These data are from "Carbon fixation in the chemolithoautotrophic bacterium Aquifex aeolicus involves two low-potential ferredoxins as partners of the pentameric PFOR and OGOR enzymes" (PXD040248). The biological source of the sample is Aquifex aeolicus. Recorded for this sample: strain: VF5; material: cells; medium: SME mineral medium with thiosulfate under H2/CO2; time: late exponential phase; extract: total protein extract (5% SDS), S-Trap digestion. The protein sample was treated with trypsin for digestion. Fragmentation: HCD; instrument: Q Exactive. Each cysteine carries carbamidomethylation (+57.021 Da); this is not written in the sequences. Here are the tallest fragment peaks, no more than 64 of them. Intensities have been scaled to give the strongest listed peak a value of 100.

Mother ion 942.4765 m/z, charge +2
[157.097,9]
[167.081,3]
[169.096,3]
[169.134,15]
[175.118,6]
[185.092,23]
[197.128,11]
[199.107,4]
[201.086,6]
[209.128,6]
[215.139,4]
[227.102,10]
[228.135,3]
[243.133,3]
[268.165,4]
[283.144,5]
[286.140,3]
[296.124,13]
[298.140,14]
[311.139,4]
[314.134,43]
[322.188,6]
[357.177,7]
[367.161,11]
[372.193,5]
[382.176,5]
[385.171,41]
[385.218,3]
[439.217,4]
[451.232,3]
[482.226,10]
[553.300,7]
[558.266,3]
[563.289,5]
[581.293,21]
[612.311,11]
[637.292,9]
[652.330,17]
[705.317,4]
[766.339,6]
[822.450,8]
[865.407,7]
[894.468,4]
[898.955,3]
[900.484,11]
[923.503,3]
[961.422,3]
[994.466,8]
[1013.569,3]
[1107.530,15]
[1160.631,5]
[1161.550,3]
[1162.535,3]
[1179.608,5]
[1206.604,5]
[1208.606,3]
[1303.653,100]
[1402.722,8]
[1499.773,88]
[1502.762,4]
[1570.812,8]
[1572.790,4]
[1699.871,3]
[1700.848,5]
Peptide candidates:
1. SPEAPVPVLEVEGEEFR - almost certain, 99%
Modifications: none
Molecular formula: C84H130N20O29
Calculated monoisotopic mass: 1882.9313 Da
Precursor mass error: +3.8 ppm
Matched intensity: 82%
Backbone bonds with an ion: 14 of 16
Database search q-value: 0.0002
Taxon: Aquifex aeolicus
Observed mass: 1882.938 Da
Residues whose order the peaks leave open: L9-E10, G13-E14
Assignments:
[157.097,9] [a2]
[167.081,3] [b2-H2O]
[169.096,3] [AP internal]
[169.134,15] [PV-CO internal]
[175.118,6] [y1]
[185.092,23] [b2]
[197.128,11] [PV internal]
[199.107,4] [PE-CO internal]
[201.086,6] [EA internal]
[209.128,6] [?]
[215.139,4] [LE-CO internal]
[227.102,10] [PE internal]
[228.135,3] [?]
[243.133,3] [LE internal]
[268.165,4] [APV internal]
[283.144,5] [?]
[286.140,3] [a3]
[296.124,13] [b3-H2O]
[298.140,14] [PEA internal]
[311.139,4] [?]
[314.134,43] [b3]
[322.188,6] [y2]
[357.177,7] [a4]
[367.161,11] [b4-H2O]
[372.193,5] [?]
[382.176,5] [?]
[385.171,41] [b4]
[385.218,3] [?]
[439.217,4] [?]
[451.232,3] [y3]
[482.226,10] [b5]
[553.300,7] [a6]
[558.266,3] [?]
[563.289,5] [b6-H2O]
[581.293,21] [b6]
[612.311,11] [?]
[637.292,9] [y5]
[652.330,17] [y11(2+)]
[705.317,4] [?]
[766.339,6] [y6]
[822.450,8] [?]
[865.407,7] [y7]
[894.468,4] [?]
[898.955,3] [y16(2+)]
[900.484,11] [?]
[923.503,3] [?]
[961.422,3] [?]
[994.466,8] [?]
[1013.569,3] [?]
[1107.530,15] [y9]
[1160.631,5] [?]
[1161.550,3] [?]
[1162.535,3] [?]
[1179.608,5] [?]
[1206.604,5] [y10]
[1208.606,3] [?]
[1303.653,100] [y11]
[1402.722,8] [y12]
[1499.773,88] [y13]
[1502.762,4] [?]
[1570.812,8] [y14]
[1572.790,4] [?]
[1699.871,3] [y15]
[1700.848,5] [?]